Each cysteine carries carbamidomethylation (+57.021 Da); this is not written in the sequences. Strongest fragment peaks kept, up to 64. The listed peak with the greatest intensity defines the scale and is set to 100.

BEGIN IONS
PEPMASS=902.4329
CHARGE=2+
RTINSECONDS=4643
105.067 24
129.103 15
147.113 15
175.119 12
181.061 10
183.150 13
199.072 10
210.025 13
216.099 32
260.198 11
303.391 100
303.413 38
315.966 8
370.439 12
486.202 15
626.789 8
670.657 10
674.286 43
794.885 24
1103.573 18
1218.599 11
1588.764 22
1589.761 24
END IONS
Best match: SQPLCDGMHKNEFLK
Confidence in the match: 0.90
Competing matches: -
PTMs: only the fixed ones | Molecular formula: C77H122N22O24S2 | Theoretical neutral mass: 1802.8444 Da | From protein: RE40412p (Dmel\CG3420, Q8SYQ8) | Taxon: Drosophila melanogaster | Observed mass: 1802.851 Da
Fragment ions:
b(2) 216.099
y(13) M+1 1589.761
y(13)^2 794.885
y(13) 1588.764
y(9) 1103.573
y(1) 147.113
int(PLCD) 486.202
y(1)-18 129.103
y(10) 1218.599
y(2) 260.198
b(2)-17 199.072

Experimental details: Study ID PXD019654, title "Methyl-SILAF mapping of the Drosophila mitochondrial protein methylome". The biological material was derived from Drosophila melanogaster. Proteins were subjected to digestion with trypsin. Fragmentation was done with HCD.